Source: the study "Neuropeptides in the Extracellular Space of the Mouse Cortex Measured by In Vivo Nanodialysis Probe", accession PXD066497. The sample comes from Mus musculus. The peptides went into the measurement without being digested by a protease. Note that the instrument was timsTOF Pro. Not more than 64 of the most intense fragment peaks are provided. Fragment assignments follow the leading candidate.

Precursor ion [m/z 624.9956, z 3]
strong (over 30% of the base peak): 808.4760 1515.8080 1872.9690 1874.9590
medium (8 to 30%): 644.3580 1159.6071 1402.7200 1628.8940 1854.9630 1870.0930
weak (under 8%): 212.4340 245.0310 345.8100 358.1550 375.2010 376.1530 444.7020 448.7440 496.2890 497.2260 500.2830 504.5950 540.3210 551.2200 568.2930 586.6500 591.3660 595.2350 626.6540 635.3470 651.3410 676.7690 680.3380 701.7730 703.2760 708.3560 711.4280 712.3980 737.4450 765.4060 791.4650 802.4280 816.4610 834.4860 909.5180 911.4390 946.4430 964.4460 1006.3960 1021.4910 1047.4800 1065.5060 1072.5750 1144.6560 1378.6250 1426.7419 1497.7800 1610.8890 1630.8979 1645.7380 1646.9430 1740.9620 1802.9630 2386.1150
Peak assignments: 358.16 = b3 | 496.29 = y4 | 586.65 = y15^3+ | 635.35 = y11-H2O^2+ | 644.36 = y11^2+ | 680.34 = b12-H2O^2+ | 711.43 = y6 | 791.47 = y7-NH3 | 808.48 = y7 | 909.52 = y8 | 946.44 = b8-H2O | 964.45 = b8 | 1047.48 = b9-H2O | 1065.51 = b9 | 1072.58 = y9 | 1159.61 = y10 | 1402.72 = y12 | 1497.78 = y13-H2O | 1515.81 = y13 | 1610.89 = y14-H2O | 1628.89 = y14 | 1872.97 = prec
Candidate: DEIIDKSYTPSKIRHA
Estimated confidence: near certain
Mods: none
Molecular formula: C82H133N23O27
Matched intensity: 61%
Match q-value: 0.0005
Protein: Sorting nexin-3 (Snx3, O70492)
Taxon: Mus musculus
Neutral mass: 1871.965 Da